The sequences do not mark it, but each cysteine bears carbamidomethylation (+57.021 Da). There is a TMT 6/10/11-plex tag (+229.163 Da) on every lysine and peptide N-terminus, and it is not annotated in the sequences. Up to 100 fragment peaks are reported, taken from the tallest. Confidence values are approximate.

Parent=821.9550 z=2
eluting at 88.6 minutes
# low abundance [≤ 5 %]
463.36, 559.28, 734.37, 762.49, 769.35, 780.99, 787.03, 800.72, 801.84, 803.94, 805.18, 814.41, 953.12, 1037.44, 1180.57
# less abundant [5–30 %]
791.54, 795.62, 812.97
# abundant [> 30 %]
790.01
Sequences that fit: {"TFQQM[Oxidation]WISK": "85%", "something unlisted": "15%"}
PTMs: oxidation on M5
Formula: C70[13C]8H121N15[15N]2O19S
Error: +0.0 ppm
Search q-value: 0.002
Neutral mass: 1641.895 Da
Termini: one end was not made by the enzyme
Order not fixed by the main ion series: T1-Q4, M5-I7, S8-K9
Fragment annotation: {"812.97": "precursor-H2O++", "463.36": "y2", "1180.57": "b7", "734.37": "b4"}

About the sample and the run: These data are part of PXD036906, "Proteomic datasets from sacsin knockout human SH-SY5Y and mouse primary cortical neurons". The sample is from Mus musculus. Peptides were produced with trypsin as the protease. Frag. method: CID. Low-resolution MS/MS; allow 0.5 m/z on fragment masses.